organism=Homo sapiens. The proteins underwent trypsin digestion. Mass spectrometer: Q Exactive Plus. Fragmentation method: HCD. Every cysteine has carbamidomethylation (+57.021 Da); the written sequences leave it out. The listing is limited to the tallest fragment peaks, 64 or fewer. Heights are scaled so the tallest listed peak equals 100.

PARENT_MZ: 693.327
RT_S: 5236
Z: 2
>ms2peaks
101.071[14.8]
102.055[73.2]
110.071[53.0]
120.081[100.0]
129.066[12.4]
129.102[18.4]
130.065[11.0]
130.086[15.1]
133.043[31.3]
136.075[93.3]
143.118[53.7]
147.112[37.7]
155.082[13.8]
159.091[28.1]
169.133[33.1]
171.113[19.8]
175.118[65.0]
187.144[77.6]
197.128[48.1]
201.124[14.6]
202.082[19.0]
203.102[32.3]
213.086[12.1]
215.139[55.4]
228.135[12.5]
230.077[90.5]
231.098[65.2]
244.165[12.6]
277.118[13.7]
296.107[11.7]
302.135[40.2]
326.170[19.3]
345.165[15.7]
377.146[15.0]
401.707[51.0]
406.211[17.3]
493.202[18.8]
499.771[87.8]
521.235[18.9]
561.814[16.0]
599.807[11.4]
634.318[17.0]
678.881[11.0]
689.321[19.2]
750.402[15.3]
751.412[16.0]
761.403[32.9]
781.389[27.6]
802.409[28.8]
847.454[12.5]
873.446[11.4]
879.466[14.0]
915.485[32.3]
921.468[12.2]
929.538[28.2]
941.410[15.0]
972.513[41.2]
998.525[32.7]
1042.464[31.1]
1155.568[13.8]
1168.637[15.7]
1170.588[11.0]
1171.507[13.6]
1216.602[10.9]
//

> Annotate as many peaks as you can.
  147.11 y1
  406.21 y3
  521.24 y4
  634.32 y5
  781.39 y6
  941.41 y7
  1042.46 y8
  1171.51 y9
  215.14 b2
  129.10 y1-H2O
  130.09 y1-NH3
  197.13 b2-H2O
  326.17 b3-H2O
  187.14 a2
  102.06 imm(E)
  120.08 imm(F)
  133.04 imm(C(cam))

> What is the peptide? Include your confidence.
LTETCFLDCVK (prob. 0.99)

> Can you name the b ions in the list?
b2.

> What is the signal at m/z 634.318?
m/z 634.318 is assigned as y5, that is, the last 5 residues (LDCVK), charge 1+.

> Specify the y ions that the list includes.
y1, y3, y4, y5, y6, y7, y8 and y9.